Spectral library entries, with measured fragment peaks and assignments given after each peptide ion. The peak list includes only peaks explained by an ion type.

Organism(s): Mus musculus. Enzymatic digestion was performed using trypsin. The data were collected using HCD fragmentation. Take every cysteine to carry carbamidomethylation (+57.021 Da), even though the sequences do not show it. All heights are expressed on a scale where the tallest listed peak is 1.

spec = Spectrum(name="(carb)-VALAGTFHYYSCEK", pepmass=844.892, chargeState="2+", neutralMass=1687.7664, peaks=[(102.06,0.060,"imm(E)"),(110.07,0.074,"imm(H)"),(115.09,0.215,"a1+"),(120.08,0.159,"imm(F)"),(129.10,0.133,"y1-H2O+"),(130.09,0.077,"y1-NH3+"),(136.08,0.062,"imm(Y)"),(143.08,0.479,"b1+"),(147.11,0.149,"y1+"),(157.13,0.094,"int AL-CO"),(185.13,0.076,"int AL"),(214.12,1.000,"b2+"),(258.15,0.080,"y2-H2O+"),(276.16,0.076,"y2+"),(299.21,0.123,"a3+"),(327.20,0.536,"b3+"),(398.24,0.139,"b4+"),(436.19,0.069,"y3+"),(523.22,0.195,"y4+"),(538.30,0.072,"b6-H2O+"),(646.28,0.108,"y10++"),(681.79,0.143,"y11++"),(686.28,0.258,"y5+"),(738.34,0.083,"y12++"),(773.85,0.099,"y13++"),(840.44,0.029,"b8+"),(849.34,0.332,"y6+"),(986.40,0.293,"y7+"),(1003.50,0.029,"b9+"),(1133.47,0.206,"y8+"),(1234.52,0.111,"y9+"),(1273.53,0.035,"y10-H2O+"),(1291.54,0.474,"y10+"),(1344.56,0.034,"y11-H2O+"),(1362.58,0.505,"y11+"),(1475.67,0.103,"y12+")])
How sure: good, 90%

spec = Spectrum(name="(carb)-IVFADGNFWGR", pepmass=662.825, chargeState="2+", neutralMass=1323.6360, peaks=[(120.08,0.458,"imm(F)"),(129.10,0.744,"a1+"),(157.10,1.000,"b1+"),(158.09,0.014,"y1-NH3+"),(159.09,0.013,"imm(W)"),(175.12,0.101,"y1+"),(191.12,0.111,"int FA-CO"),(215.11,0.021,"y2-NH3+"),(219.11,0.063,"int FA"),(219.15,0.130,"int VF-CO"),(228.17,0.033,"a2+"),(232.14,0.149,"y2+"),(247.14,0.100,"int VF"),(256.17,0.645,"b2+"),(287.10,0.023,"int DGN"),(319.14,0.028,"int GNF"),(334.14,0.048,"int FAD"),(375.24,0.024,"a3+"),(401.19,0.054,"y3-NH3+"),(403.23,0.108,"b3+"),(418.22,0.125,"y3+"),(433.21,0.023,"int VFAD"),(434.17,0.028,"int DGNF"),(474.27,0.011,"b4+"),(548.26,0.025,"y4-NH3+"),(565.29,0.098,"y4+"),(679.33,0.063,"y5+"),(719.32,0.027,"y6-NH3+"),(736.35,0.712,"y6+"),(833.37,0.012,"y7-H2O+"),(834.35,0.038,"y7-NH3+"),(851.38,0.617,"y7+"),(904.40,0.034,"y8-H2O+"),(905.39,0.037,"y8-NH3+"),(922.42,0.716,"y8+"),(1051.47,0.014,"y9-H2O+"),(1052.47,0.044,"y9-NH3+"),(1069.48,0.757,"y9+"),(1151.53,0.011,"y10-NH3+"),(1168.55,0.245,"y10+")])
How sure: good, 85%

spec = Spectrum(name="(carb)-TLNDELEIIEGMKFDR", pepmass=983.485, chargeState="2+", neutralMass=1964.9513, peaks=[(145.06,0.088,"b1+"),(175.12,0.439,"y1+"),(228.14,0.089,"int LN"),(230.08,0.126,"int ND"),(240.13,0.369,"b2-H2O+"),(243.13,0.109,"int EL"),(343.16,0.388,"int LND"),(359.12,0.412,"int NDE"),(437.22,0.152,"y3+"),(472.20,0.156,"int LNDE"),(487.21,0.305,"b4+"),(565.31,0.128,"y4+"),(599.24,0.089,"b5-NH3+"),(616.26,0.344,"b5+"),(729.34,0.119,"b6+"),(753.37,0.678,"y6+"),(882.42,0.639,"y7+"),(995.50,1.000,"y8+"),(1108.59,0.570,"y9+"),(1237.63,0.838,"y10+"),(1350.72,0.389,"y11+"),(1479.77,0.109,"y12+"),(1594.77,0.144,"y13+")])
How sure: good, 90%